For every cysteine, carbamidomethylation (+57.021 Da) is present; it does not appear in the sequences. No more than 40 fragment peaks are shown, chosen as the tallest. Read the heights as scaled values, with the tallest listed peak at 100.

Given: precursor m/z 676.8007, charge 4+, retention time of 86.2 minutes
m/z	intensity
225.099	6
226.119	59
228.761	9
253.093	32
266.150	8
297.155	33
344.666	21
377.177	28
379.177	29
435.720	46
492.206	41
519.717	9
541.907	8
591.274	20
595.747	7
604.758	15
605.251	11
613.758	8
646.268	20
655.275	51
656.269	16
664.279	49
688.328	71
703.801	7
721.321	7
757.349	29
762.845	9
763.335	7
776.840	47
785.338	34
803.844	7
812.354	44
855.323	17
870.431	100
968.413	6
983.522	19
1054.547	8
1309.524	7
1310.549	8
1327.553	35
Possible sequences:
1. DHDQERQETSTPQAILS[Phospho]PVDSDR [almost certain, 99%]
Modified residues: phosphorylation on S17; Formula: C106H171N34O47P; Calculated mass: 2703.1773 Da; Cleavages seen: 12 of 22; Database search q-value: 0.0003; Observed mass: 2703.174 Da; Residues the ladder does not order: D1-H2, D3-E8, T9-S10, P12-Q13, S21-R23
Interpreted peaks: {"a2": 225.099, "int PQ": 226.119, "b2": 253.093, "int PQA": 297.155, "y6^2": 344.666, "y3": 377.177, "y7-98^2": 379.177, "y8-98^2": 435.720, "y4": 492.206, "b8^2": 519.717, "b14^3": 541.907, "y5": 591.274, "b10^2": 613.758, "b11-18^2": 655.275, "b11^2": 664.279, "y6": 688.328, "b12-18^2": 703.801, "y7-98": 757.349, "b13^2": 776.840, "b14-17^2": 803.844, "b14^2": 812.354, "y7": 855.323, "y8-98": 870.431, "y8": 968.413, "y9-98": 983.522, "y10-98": 1054.547, "b11": 1327.553}

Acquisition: The material is from Caenorhabditis elegans. Sample conditions: material: whole animals, neuronal proteins labelled by TurboID; genotype: pan-neuronal pkc-1(A160E) gain of function; pan-neuronal TurboID; time: young adult; extract: streptavidin-enriched proteins, phosphopeptides. Protease for the digest: trypsin. For these measurements the instrument was Q Exactive HF and fragmentation was done by HCD.